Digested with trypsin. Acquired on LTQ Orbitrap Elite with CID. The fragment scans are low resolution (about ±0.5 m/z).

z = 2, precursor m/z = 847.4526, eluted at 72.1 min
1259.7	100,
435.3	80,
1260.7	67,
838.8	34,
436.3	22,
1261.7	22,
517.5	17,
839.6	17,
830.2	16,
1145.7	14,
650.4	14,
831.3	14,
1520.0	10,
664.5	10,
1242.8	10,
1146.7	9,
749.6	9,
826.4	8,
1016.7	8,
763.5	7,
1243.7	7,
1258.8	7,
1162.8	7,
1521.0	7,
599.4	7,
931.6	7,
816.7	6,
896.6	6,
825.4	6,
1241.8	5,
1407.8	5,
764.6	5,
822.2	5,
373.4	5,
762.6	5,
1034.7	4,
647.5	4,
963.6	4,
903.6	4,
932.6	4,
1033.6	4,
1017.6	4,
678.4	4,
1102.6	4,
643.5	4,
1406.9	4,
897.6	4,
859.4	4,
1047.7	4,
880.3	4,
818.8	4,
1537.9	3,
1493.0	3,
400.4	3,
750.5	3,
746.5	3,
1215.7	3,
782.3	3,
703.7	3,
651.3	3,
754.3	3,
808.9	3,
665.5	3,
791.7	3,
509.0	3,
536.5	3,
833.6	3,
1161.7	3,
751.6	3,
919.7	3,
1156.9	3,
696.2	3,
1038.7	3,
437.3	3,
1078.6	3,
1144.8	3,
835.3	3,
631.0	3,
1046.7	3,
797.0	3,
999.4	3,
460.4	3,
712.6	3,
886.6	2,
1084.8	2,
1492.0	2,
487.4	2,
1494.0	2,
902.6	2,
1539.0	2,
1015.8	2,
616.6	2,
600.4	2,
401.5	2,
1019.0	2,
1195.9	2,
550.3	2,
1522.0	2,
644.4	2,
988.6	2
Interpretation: LGTFLENRVNDFLR
Conf.: very strong
Chemical formula: C76H120N22O22
Calculated mass: 1692.8948 Da
Mass error: -2.4 ppm
Share of listed intensity explained: 61%
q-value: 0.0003
Organism: Homo sapiens
Precursor neutral mass: 1692.891 Da
Stretches of unproven order: L1-L5, N7-R8
Labelled peaks: 435.3: y3, 550.3: y4, 664.5: y5, 763.5: y6, 1033.6: y8, 517.5: y8^2+, 1162.8: y9, 931.6: b8, 1259.7: b11, 1406.9: b12, 1520.0: b13, 746.5: y6-17, 902.6: y7-17, 1016.7: y8-17, 1145.7: y9-17, 1258.8: y10-17, 643.5: b6-18, 1241.8: b11-18, 1242.8: b11-17, 903.6: a8, 838.8: precursor-18^2+, 436.3: y3 13C, 665.5: y5 13C, 764.6: y6 13C, 932.6: b8 13C, 1017.6: y8-17 13C, 1146.7: y9-17 13C, 1243.7: b11-17 13C, 1260.7: b11 13C, 1521.0: b13 13C